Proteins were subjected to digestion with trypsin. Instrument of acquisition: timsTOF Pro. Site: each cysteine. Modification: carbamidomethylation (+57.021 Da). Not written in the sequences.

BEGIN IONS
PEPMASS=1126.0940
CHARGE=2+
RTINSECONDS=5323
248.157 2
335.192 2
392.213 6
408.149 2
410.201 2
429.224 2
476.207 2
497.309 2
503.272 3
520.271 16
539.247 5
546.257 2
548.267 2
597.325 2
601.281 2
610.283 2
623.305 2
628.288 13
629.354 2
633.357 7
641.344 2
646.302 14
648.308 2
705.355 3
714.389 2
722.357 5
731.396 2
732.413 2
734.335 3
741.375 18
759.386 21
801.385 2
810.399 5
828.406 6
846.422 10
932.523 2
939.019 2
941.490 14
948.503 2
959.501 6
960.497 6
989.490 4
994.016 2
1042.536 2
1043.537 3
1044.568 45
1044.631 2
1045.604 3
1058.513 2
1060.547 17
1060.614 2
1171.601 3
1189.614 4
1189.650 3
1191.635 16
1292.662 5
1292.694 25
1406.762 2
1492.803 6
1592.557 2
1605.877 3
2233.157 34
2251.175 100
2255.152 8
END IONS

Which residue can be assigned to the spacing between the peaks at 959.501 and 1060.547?
Subtraction gives 101.046, which matches the residue mass of threonine (T) (101.048).

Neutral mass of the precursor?
Subtract 1.00728 from the m/z and multiply the result by 2: 2250.173 Da.

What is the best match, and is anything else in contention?
GSTLSEALSLTFPTNVIQGSTK [almost certain]

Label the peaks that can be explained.
248.157 y2, 335.192 y3, 392.213 y4, 520.271 y5, 628.288 b7-18, 633.357 y6, 646.302 b7, 731.396 a8, 732.413 y7, 741.375 b8-18, 759.386 b8, 828.406 b9-18, 846.422 b9, 941.490 b10-18, 959.501 b10, 960.497 b10 isotope, 1042.536 b11-18, 1043.537 b11-18 isotope, 1044.568 y10, 1060.547 b11, 1189.614 b12-18, 1191.635 y11, 1292.694 y12, 1492.803 y14, 1605.877 y15, 2251.175 precursor

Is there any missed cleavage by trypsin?
No, none.

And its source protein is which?
Alpha-2-macroglobulin-like protein 1 (A0A8C2I1S8, Cyprinus carpio), residues 927 to 948 (not unique: other genes encoding it, 1).